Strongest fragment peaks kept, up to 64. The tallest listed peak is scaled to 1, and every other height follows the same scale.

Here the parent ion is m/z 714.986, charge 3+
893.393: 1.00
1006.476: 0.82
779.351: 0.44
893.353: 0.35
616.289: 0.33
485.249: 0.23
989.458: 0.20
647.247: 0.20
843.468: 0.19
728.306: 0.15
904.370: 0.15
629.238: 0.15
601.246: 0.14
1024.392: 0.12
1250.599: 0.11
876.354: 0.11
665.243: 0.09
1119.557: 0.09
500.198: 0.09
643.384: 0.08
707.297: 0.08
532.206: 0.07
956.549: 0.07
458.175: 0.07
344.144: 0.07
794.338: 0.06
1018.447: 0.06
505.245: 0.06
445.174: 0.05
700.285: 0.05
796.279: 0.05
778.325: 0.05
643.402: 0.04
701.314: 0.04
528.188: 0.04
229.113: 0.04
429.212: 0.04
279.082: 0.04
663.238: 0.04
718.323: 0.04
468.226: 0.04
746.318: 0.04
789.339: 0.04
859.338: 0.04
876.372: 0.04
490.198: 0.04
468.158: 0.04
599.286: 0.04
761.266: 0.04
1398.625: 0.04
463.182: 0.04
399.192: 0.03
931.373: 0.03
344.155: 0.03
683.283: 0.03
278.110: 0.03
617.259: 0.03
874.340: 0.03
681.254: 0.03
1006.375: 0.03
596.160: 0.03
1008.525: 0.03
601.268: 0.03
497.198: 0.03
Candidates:
1. DLDSDTVM[+15.9949]MLINYMYFR (99%)
Modifications: oxidation on M8; Theoretical neutral mass: 2141.9472 Da; Neutral mass: 2141.936 Da; Order not shown by the fragments: D1-D3, S4-T6, Y15-R17
Fragment matches:
893.393 → y6
1006.476 → y7
779.351 → y5
893.353 → b8
616.289 → y4
485.249 → y3
989.458 → y7-NH3
647.247 → b6
728.306 → b7-H2O
629.238 → b6-H2O
1024.392 → b9
1250.599 → y9
1119.557 → y8
458.175 → internal YMY
344.144 → b3
528.188 → b5-H2O
279.082 → internal M[+15.9949]M
718.323 → a7
468.226 → y3-NH3
746.318 → b7
876.372 → y6-NH3
463.182 → internal DTVM[+15.9949]
278.110 → internal NY
1006.375 → b9-H2O

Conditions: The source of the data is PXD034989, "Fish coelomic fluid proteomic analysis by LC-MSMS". The proteins underwent trypsin digestion. The mass spectrometer used for acquisition was timsTOF Pro.